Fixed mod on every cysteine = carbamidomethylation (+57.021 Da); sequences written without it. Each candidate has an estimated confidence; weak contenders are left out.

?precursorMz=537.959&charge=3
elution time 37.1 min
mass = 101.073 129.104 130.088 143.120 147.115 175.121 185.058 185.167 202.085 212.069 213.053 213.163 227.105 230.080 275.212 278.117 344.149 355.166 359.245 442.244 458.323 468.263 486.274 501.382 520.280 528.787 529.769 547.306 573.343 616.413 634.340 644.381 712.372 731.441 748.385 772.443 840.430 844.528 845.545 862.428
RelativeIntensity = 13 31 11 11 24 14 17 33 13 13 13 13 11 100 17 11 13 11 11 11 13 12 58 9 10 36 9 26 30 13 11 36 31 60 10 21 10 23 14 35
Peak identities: b4 at 486.274 | y6 at 644.381 | b6 at 712.372 | y5 at 573.343 | y7 at 772.443 | y1 at 175.121 | Imm-Q at 101.073 | b4-H2O at 468.263 | y3 at 359.245 | y8-NH3 2+ at 442.244 | internal-PEQ at 355.166 | b7 at 840.430
Suggested sequence: RDLTPEQQADVIAR (very high)
Elemental formula: C67H114N22O24; Monoisotopic mass: 1610.8376 Da; Matched intensity: 30%; Peptide ends: one end was not made by the enzyme; Residues the ladder does not order: R1-T4, P5-E6, D10-V11, I12-A13

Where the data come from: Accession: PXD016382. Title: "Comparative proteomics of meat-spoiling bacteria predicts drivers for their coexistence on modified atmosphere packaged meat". Conditions of this sample: material: bacterial cells; medium: meat simulation medium; time: exponential growth phase. For digestion, trypsin was used. MS2 spectra: HCD, acquired on Q Exactive HF-X.